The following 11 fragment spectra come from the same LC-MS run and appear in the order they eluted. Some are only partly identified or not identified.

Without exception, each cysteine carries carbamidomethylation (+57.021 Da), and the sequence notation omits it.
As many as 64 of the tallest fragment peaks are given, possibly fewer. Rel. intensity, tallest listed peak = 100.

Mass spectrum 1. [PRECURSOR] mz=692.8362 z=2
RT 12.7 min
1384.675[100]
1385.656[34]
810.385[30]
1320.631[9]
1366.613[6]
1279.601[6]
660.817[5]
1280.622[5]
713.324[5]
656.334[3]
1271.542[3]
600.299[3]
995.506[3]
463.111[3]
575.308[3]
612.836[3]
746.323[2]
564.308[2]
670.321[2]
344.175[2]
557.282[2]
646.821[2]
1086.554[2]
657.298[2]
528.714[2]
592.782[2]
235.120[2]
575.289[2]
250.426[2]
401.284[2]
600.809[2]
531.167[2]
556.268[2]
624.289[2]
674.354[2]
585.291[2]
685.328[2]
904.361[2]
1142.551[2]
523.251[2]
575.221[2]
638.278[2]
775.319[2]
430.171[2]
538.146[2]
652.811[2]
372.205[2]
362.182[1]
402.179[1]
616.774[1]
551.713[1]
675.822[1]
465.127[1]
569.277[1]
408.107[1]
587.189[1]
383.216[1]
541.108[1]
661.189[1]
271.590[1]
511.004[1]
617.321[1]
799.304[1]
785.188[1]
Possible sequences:
1. GQGFGKPGSEGHAR, probability 0.99
Error: -4.7 ppm | Matched intensity: 50% | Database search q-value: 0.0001
Peak identities:
1384.675[100] = parent
1385.656[34] = unassigned
810.385[30] = y8
1320.631[9] = unassigned
1366.613[6] = unassigned
1279.601[6] = unassigned
660.817[5] = unassigned
1280.622[5] = unassigned
713.324[5] = y7
656.334[3] = unassigned
1271.542[3] = unassigned
600.299[3] = y12^2
995.506[3] = y10
463.111[3] = unassigned
575.308[3] = unassigned
612.836[3] = unassigned
746.323[2] = unassigned
564.308[2] = unassigned
670.321[2] = unassigned
344.175[2] = unassigned
557.282[2] = b6-H2O
646.821[2] = unassigned
1086.554[2] = unassigned
657.298[2] = unassigned
528.714[2] = unassigned
592.782[2] = unassigned
235.120[2] = unassigned
575.289[2] = b6
250.426[2] = unassigned
401.284[2] = unassigned
600.809[2] = unassigned
531.167[2] = unassigned
556.268[2] = unassigned
624.289[2] = unassigned
674.354[2] = unassigned
585.291[2] = unassigned
685.328[2] = unassigned
904.361[2] = unassigned
1142.551[2] = y11
523.251[2] = unassigned
575.221[2] = unassigned
638.278[2] = unassigned
775.319[2] = unassigned
430.171[2] = b5-NH3
538.146[2] = unassigned
652.811[2] = unassigned
372.205[2] = unassigned
362.182[1] = unassigned
402.179[1] = unassigned
616.774[1] = unassigned
551.713[1] = unassigned
675.822[1] = unassigned
465.127[1] = unassigned
569.277[1] = y5
408.107[1] = unassigned
587.189[1] = unassigned
383.216[1] = y3
541.108[1] = unassigned
661.189[1] = unassigned
271.590[1] = unassigned
511.004[1] = unassigned
617.321[1] = unassigned
799.304[1] = unassigned
785.188[1] = unassigned

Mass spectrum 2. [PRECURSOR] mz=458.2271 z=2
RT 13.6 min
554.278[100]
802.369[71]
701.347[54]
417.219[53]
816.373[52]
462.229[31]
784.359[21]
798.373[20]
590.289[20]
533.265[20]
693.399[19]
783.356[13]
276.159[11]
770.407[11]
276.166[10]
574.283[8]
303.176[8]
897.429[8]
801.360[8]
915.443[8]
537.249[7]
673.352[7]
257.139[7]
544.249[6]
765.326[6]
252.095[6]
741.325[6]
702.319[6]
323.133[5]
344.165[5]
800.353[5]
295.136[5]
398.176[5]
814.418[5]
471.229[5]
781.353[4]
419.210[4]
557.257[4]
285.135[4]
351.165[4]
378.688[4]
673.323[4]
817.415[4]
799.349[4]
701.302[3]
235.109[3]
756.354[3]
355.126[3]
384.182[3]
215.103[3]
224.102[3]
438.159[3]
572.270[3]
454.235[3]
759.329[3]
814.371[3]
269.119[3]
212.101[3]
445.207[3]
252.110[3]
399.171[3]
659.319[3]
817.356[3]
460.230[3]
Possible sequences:
1. VDFHNQR, probability 0.99
Error: +4.1 ppm | Matched intensity: 42% | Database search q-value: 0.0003
Peak identities:
554.278[100] = y4
802.369[71] = unassigned
701.347[54] = y5
417.219[53] = y3
816.373[52] = y6
462.229[31] = unassigned
784.359[21] = unassigned
798.373[20] = unassigned
590.289[20] = unassigned
533.265[20] = unassigned
693.399[19] = unassigned
783.356[13] = unassigned
276.159[11] = unassigned
770.407[11] = unassigned
276.166[10] = unassigned
574.283[8] = unassigned
303.176[8] = y2
897.429[8] = unassigned
801.360[8] = unassigned
915.443[8] = parent
537.249[7] = y4-NH3
673.352[7] = unassigned
257.139[7] = internal FH-CO
544.249[6] = unassigned
765.326[6] = unassigned
252.095[6] = unassigned
741.325[6] = b6
702.319[6] = unassigned
323.133[5] = unassigned
344.165[5] = unassigned
800.353[5] = unassigned
295.136[5] = unassigned
398.176[5] = unassigned
814.418[5] = unassigned
471.229[5] = unassigned
781.353[4] = unassigned
419.210[4] = unassigned
557.257[4] = unassigned
285.135[4] = internal FH
351.165[4] = unassigned
378.688[4] = unassigned
673.323[4] = unassigned
817.415[4] = unassigned
799.349[4] = y6-NH3
701.302[3] = unassigned
235.109[3] = unassigned
756.354[3] = unassigned
355.126[3] = unassigned
384.182[3] = unassigned
215.103[3] = b2
224.102[3] = unassigned
438.159[3] = unassigned
572.270[3] = unassigned
454.235[3] = unassigned
759.329[3] = unassigned
814.371[3] = unassigned
269.119[3] = unassigned
212.101[3] = unassigned
445.207[3] = unassigned
252.110[3] = internal HN
399.171[3] = unassigned
659.319[3] = unassigned
817.356[3] = unassigned
460.230[3] = unassigned

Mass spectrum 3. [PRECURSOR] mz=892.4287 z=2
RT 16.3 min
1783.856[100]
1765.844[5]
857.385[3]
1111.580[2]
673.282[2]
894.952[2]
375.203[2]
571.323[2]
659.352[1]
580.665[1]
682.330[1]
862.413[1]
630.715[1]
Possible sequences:
1. LNSDQDPNNKSPVEAR, probability 0.60
Peak identities:
1783.856[100] = parent
1765.844[5] = unassigned
857.385[3] = unassigned
1111.580[2] = y10
673.282[2] = b6
894.952[2] = unassigned
375.203[2] = y3
571.323[2] = y5
659.352[1] = unassigned
580.665[1] = unassigned
682.330[1] = unassigned
862.413[1] = unassigned
630.715[1] = unassigned

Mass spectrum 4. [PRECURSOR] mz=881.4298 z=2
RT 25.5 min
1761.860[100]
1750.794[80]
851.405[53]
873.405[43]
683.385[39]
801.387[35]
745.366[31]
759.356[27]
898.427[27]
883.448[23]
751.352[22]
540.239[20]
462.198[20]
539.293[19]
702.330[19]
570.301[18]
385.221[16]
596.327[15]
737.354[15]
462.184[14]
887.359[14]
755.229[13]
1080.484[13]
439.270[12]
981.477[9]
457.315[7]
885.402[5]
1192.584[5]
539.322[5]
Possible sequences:
1. MNKPVLPPPGGPDDGDR, probability 0.60
Peak identities:
1761.860[100] = parent
1750.794[80] = unassigned
851.405[53] = unassigned
873.405[43] = unassigned
683.385[39] = b6
801.387[35] = unassigned
745.366[31] = unassigned
759.356[27] = unassigned
898.427[27] = unassigned
883.448[23] = unassigned
751.352[22] = unassigned
540.239[20] = y11^2
462.198[20] = y4
539.293[19] = unassigned
702.330[19] = unassigned
570.301[18] = b5
385.221[16] = unassigned
596.327[15] = unassigned
737.354[15] = unassigned
462.184[14] = unassigned
887.359[14] = unassigned
755.229[13] = unassigned
1080.484[13] = unassigned
439.270[12] = unassigned
981.477[9] = unassigned
457.315[7] = unassigned
885.402[5] = unassigned
1192.584[5] = unassigned
539.322[5] = unassigned

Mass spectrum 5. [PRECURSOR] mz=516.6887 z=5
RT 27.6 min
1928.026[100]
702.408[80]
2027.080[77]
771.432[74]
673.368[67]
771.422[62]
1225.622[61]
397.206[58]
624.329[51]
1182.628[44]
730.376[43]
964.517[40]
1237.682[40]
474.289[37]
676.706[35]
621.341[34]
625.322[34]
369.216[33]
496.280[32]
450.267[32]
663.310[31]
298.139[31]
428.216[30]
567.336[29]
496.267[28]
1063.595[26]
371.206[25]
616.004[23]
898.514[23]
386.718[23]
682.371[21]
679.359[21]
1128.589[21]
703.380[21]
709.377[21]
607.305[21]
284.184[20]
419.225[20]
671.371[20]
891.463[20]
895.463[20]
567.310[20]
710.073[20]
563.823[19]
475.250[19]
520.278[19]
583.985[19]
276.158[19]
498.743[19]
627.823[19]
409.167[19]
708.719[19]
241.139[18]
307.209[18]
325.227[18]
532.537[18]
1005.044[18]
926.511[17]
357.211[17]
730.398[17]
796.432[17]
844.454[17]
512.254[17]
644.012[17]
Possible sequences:
1. VVEKPVYVDRPVPSDKPAEVVEK, probability 0.90
Error: +2.5 ppm | Matched intensity: 32% | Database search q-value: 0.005
Peak identities:
1928.026[100] = y17
702.408[80] = unassigned
2027.080[77] = y18
771.432[74] = unassigned
673.368[67] = unassigned
771.422[62] = y7
1225.622[61] = unassigned
397.206[58] = unassigned
624.329[51] = unassigned
1182.628[44] = y21-NH3^2
730.376[43] = unassigned
964.517[40] = y17^2
1237.682[40] = unassigned
474.289[37] = y4
676.706[35] = unassigned
621.341[34] = unassigned
625.322[34] = internal PAEVVE
369.216[33] = unassigned
496.280[32] = internal PAEVV
450.267[32] = y8^2
663.310[31] = unassigned
298.139[31] = internal PAE
428.216[30] = internal PSDK
567.336[29] = unassigned
496.267[28] = unassigned
1063.595[26] = unassigned
371.206[25] = internal VDR
616.004[23] = unassigned
898.514[23] = unassigned
386.718[23] = unassigned
682.371[21] = unassigned
679.359[21] = unassigned
1128.589[21] = unassigned
703.380[21] = unassigned
709.377[21] = unassigned
607.305[21] = unassigned
284.184[20] = unassigned
419.225[20] = unassigned
671.371[20] = unassigned
891.463[20] = unassigned
895.463[20] = unassigned
567.310[20] = unassigned
710.073[20] = unassigned
563.823[19] = unassigned
475.250[19] = unassigned
520.278[19] = unassigned
583.985[19] = unassigned
276.158[19] = y2
498.743[19] = unassigned
627.823[19] = unassigned
409.167[19] = unassigned
708.719[19] = y19^3
241.139[18] = unassigned
307.209[18] = unassigned
325.227[18] = internal KPV
532.537[18] = unassigned
1005.044[18] = y18-H2O^2
926.511[17] = unassigned
357.211[17] = y3-H2O
730.398[17] = unassigned
796.432[17] = unassigned
844.454[17] = unassigned
512.254[17] = unassigned
644.012[17] = unassigned

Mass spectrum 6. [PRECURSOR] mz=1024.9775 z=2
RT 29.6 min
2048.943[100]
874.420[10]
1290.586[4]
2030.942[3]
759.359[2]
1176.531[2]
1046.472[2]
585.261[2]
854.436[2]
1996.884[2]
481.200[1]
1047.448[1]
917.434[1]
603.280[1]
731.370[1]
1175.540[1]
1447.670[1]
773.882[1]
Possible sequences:
1. SQGSGSVGVLMGDPSGGYHTR, probability 0.90
Error: +1.1 ppm | Matched intensity: 92% | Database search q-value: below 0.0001
Peak identities:
2048.943[100] = parent
874.420[10] = y8
1290.586[4] = y12
2030.942[3] = unassigned
759.359[2] = b9
1176.531[2] = unassigned
1046.472[2] = y10
585.261[2] = b7-H2O
854.436[2] = b10-H2O
1996.884[2] = unassigned
481.200[1] = unassigned
1047.448[1] = unassigned
917.434[1] = y19^2
603.280[1] = b7
731.370[1] = a9
1175.540[1] = b13
1447.670[1] = unassigned
773.882[1] = unassigned

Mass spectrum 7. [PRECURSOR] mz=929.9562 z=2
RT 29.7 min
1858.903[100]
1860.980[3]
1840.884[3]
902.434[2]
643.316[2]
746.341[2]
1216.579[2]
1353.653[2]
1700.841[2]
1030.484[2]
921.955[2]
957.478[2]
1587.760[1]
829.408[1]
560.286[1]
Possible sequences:
1. SALSFHSVQGVGEAANER, probability 0.90
Error: +0.5 ppm | Matched intensity: 94% | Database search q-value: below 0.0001
Peak identities:
1858.903[100] = parent
1860.980[3] = unassigned
1840.884[3] = unassigned
902.434[2] = y9
643.316[2] = b6
746.341[2] = y7
1216.579[2] = y12
1353.653[2] = y13
1700.841[2] = y16
1030.484[2] = y10
921.955[2] = unassigned
957.478[2] = b9
1587.760[1] = y15
829.408[1] = b8
560.286[1] = y5

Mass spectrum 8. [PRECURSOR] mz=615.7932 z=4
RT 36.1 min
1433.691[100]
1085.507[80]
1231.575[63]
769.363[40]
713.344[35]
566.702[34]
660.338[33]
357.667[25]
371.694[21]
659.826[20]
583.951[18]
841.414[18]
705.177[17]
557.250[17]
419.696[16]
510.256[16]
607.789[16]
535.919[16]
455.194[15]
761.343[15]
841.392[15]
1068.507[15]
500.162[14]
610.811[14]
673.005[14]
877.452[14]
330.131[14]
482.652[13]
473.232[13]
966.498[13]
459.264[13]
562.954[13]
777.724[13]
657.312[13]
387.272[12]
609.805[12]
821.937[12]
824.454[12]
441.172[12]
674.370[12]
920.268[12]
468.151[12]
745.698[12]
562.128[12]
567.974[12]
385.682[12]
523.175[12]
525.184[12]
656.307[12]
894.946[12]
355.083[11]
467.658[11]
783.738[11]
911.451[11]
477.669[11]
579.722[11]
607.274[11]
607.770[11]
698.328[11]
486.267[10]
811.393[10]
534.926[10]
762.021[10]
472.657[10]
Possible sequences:
1. MRPGDVGGAWDTASLDEELRER, probability 0.90
Error: -2.5 ppm | Matched intensity: 18% | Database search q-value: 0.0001
Peak identities:
1433.691[100] = y12
1085.507[80] = unassigned
1231.575[63] = unassigned
769.363[40] = unassigned
713.344[35] = b7
566.702[34] = unassigned
660.338[33] = unassigned
357.667[25] = unassigned
371.694[21] = unassigned
659.826[20] = y11^2
583.951[18] = unassigned
841.414[18] = unassigned
705.177[17] = unassigned
557.250[17] = b5
419.696[16] = unassigned
510.256[16] = unassigned
607.789[16] = unassigned
535.919[16] = unassigned
455.194[15] = unassigned
761.343[15] = unassigned
841.392[15] = b9
1068.507[15] = unassigned
500.162[14] = unassigned
610.811[14] = unassigned
673.005[14] = unassigned
877.452[14] = unassigned
330.131[14] = unassigned
482.652[13] = unassigned
473.232[13] = unassigned
966.498[13] = unassigned
459.264[13] = unassigned
562.954[13] = unassigned
777.724[13] = unassigned
657.312[13] = unassigned
387.272[12] = unassigned
609.805[12] = unassigned
821.937[12] = unassigned
824.454[12] = unassigned
441.172[12] = unassigned
674.370[12] = unassigned
920.268[12] = unassigned
468.151[12] = unassigned
745.698[12] = unassigned
562.128[12] = unassigned
567.974[12] = unassigned
385.682[12] = b8^2
523.175[12] = unassigned
525.184[12] = unassigned
656.307[12] = b6
894.946[12] = unassigned
355.083[11] = unassigned
467.658[11] = unassigned
783.738[11] = unassigned
911.451[11] = unassigned
477.669[11] = unassigned
579.722[11] = unassigned
607.274[11] = unassigned
607.770[11] = unassigned
698.328[11] = unassigned
486.267[10] = unassigned
811.393[10] = unassigned
534.926[10] = unassigned
762.021[10] = unassigned
472.657[10] = unassigned

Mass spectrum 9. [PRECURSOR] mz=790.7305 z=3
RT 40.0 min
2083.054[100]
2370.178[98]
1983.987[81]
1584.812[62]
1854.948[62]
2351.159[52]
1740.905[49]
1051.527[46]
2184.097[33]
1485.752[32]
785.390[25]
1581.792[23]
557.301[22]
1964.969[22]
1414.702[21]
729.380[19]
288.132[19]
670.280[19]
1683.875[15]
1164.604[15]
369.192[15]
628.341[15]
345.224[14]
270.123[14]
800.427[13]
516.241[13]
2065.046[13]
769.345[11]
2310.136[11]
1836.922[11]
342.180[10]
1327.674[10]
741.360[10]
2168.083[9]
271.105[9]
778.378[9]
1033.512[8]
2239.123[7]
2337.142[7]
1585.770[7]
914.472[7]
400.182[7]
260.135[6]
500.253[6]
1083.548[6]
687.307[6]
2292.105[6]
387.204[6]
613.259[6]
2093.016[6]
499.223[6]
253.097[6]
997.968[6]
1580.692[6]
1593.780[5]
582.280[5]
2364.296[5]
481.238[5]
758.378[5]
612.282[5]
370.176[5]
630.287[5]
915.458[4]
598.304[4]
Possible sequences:
1. WTVENGVVASYIHNATAPDLGR, probability 0.99
Error: -2.8 ppm | Matched intensity: 76% | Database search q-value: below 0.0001
Peak identities:
2083.054[100] = y20
2370.178[98] = parent
1983.987[81] = y19
1584.812[62] = y15
1854.948[62] = y18
2351.159[52] = unassigned
1740.905[49] = y17
1051.527[46] = y10
2184.097[33] = y21
1485.752[32] = y14
785.390[25] = unassigned
1581.792[23] = unassigned
557.301[22] = y5
1964.969[22] = unassigned
1414.702[21] = y13
729.380[19] = y7
288.132[19] = b2
670.280[19] = b6-NH3
1683.875[15] = y16
1164.604[15] = y11
369.192[15] = b3-H2O
628.341[15] = y6
345.224[14] = y3
270.123[14] = b2-H2O
800.427[13] = y8
516.241[13] = b4
2065.046[13] = y20-H2O
769.345[11] = b7-NH3
2310.136[11] = unassigned
1836.922[11] = y18-H2O
342.180[10] = unassigned
1327.674[10] = y12
741.360[10] = unassigned
2168.083[9] = unassigned
271.105[9] = unassigned
778.378[9] = unassigned
1033.512[8] = y10-H2O
2239.123[7] = unassigned
2337.142[7] = unassigned
1585.770[7] = unassigned
914.472[7] = y9
400.182[7] = internal VENG
260.135[6] = a2
500.253[6] = unassigned
1083.548[6] = y21-H2O^2
687.307[6] = b6
2292.105[6] = unassigned
387.204[6] = b3
613.259[6] = b5-NH3
2093.016[6] = unassigned
499.223[6] = unassigned
253.097[6] = unassigned
997.968[6] = unassigned
1580.692[6] = unassigned
1593.780[5] = unassigned
582.280[5] = unassigned
2364.296[5] = unassigned
481.238[5] = unassigned
758.378[5] = unassigned
612.282[5] = b5-H2O
370.176[5] = unassigned
630.287[5] = b5
915.458[4] = unassigned
598.304[4] = unassigned

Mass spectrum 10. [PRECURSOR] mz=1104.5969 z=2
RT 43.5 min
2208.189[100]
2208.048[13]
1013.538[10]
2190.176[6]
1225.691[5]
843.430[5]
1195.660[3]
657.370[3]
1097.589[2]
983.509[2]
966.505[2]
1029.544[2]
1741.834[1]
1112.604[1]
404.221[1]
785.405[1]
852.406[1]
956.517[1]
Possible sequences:
1. PLSISENEILVGLGEGPVTQR, probability 0.90
Error: -0.2 ppm | Matched intensity: 83% | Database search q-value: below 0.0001
Peak identities:
2208.189[100] = parent
2208.048[13] = unassigned
1013.538[10] = y10
2190.176[6] = unassigned
1225.691[5] = y12
843.430[5] = y8
1195.660[3] = b11
657.370[3] = y6
1097.589[2] = unassigned
983.509[2] = b9
966.505[2] = unassigned
1029.544[2] = unassigned
1741.834[1] = unassigned
1112.604[1] = y11
404.221[1] = y3
785.405[1] = unassigned
852.406[1] = b8-H2O
956.517[1] = y9

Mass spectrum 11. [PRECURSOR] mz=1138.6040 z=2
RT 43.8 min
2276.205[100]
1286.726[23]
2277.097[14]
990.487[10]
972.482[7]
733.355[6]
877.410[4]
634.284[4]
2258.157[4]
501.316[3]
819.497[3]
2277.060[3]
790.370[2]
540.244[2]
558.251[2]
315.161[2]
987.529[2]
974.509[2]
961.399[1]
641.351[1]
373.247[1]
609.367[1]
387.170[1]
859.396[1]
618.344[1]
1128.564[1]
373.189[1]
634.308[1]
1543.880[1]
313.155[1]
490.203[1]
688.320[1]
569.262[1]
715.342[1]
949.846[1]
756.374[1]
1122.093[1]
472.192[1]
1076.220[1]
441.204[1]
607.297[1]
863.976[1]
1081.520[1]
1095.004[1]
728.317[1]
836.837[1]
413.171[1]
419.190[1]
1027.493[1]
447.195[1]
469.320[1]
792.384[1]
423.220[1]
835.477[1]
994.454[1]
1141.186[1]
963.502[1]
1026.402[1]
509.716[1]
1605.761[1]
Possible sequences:
1. FGVDSQVGSIPVTGNFGLQVVR, probability 0.90
Error: -1.2 ppm | Matched intensity: 69% | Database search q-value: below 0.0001
Peak identities:
2276.205[100] = parent
1286.726[23] = y12
2277.097[14] = unassigned
990.487[10] = b10
972.482[7] = b10-H2O
733.355[6] = b7
877.410[4] = b9
634.284[4] = b6
2258.157[4] = unassigned
501.316[3] = y4
819.497[3] = unassigned
2277.060[3] = unassigned
790.370[2] = b8
540.244[2] = unassigned
558.251[2] = unassigned
315.161[2] = unassigned
987.529[2] = unassigned
974.509[2] = unassigned
961.399[1] = unassigned
641.351[1] = unassigned
373.247[1] = unassigned
609.367[1] = unassigned
387.170[1] = unassigned
859.396[1] = b9-H2O
618.344[1] = unassigned
1128.564[1] = unassigned
373.189[1] = unassigned
634.308[1] = unassigned
1543.880[1] = y15
313.155[1] = unassigned
490.203[1] = unassigned
688.320[1] = unassigned
569.262[1] = unassigned
715.342[1] = b7-H2O
949.846[1] = unassigned
756.374[1] = unassigned
1122.093[1] = unassigned
472.192[1] = unassigned
1076.220[1] = unassigned
441.204[1] = unassigned
607.297[1] = unassigned
863.976[1] = unassigned
1081.520[1] = unassigned
1095.004[1] = unassigned
728.317[1] = unassigned
836.837[1] = unassigned
413.171[1] = unassigned
419.190[1] = b4
1027.493[1] = unassigned
447.195[1] = unassigned
469.320[1] = unassigned
792.384[1] = unassigned
423.220[1] = unassigned
835.477[1] = unassigned
994.454[1] = unassigned
1141.186[1] = unassigned
963.502[1] = unassigned
1026.402[1] = unassigned
509.716[1] = unassigned
1605.761[1] = b16

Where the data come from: This one is from Caulobacter vibrioides NA1000. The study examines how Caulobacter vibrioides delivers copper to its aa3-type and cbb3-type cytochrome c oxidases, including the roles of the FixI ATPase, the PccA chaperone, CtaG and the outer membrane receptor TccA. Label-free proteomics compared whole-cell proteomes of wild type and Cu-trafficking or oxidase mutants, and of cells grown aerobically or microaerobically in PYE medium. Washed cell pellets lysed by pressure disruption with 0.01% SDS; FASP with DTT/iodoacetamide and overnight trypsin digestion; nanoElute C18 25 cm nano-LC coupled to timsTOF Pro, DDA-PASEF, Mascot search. The sample: strain: NA1000; material: whole cells. Digestion enzyme: trypsin. Measured on timsTOF Pro.